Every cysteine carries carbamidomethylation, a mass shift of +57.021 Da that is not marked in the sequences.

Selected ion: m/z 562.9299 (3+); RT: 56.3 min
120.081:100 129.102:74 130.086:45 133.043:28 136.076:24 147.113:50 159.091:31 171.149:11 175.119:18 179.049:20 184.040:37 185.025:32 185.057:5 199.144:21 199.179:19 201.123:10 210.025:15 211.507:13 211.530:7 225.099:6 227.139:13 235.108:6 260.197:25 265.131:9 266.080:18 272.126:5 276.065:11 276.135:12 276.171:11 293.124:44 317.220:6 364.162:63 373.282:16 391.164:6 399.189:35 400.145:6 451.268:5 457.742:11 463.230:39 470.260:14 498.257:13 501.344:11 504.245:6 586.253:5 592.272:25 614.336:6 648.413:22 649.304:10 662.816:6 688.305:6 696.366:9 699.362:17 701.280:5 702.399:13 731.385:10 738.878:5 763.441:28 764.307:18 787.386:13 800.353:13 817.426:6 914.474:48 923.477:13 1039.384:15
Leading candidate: [Delta:H(2)C(2)]-EHAVEGDCDFQLLK
Confidence in the match: highly likely, 90%
Error: -2.4 ppm; Share of listed intensity explained: 54%; Bonds covered: 12 of 13; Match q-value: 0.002; From protein: Alpha-2-HS-glycoprotein (AHSG, P02765); Location: 107-120; Organism: Homo sapiens; Observed mass: 1685.768 Da; Order not fixed by the main ion series: E1-H2
Matched peaks: 147.113 (y1), 260.197 (y2), 373.282 (y3), 501.344 (y4), 648.413 (y5), 763.441 (y6), 923.477 (y7), 293.124 (b2), 364.162 (b3), 463.230 (b4), 592.272 (b5), 649.304 (b6), 764.307 (b7), 1039.384 (b9), 129.102 (y1-H2O), 130.086 (y1-NH3), 265.131 (a2), 276.065 (internal-DC), 276.135 (internal-FQ), 391.164 (internal-DFQ), 504.245 (internal-DFQL), 120.081 (immonium F), 133.043 (immonium C(cam))

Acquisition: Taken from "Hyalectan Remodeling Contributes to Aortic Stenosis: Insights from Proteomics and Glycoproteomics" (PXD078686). The sample was sourced from Homo sapiens. The digesting enzyme was trypsin. Spectra were acquired by HCD fragmentation; the instrument was Q Exactive HF.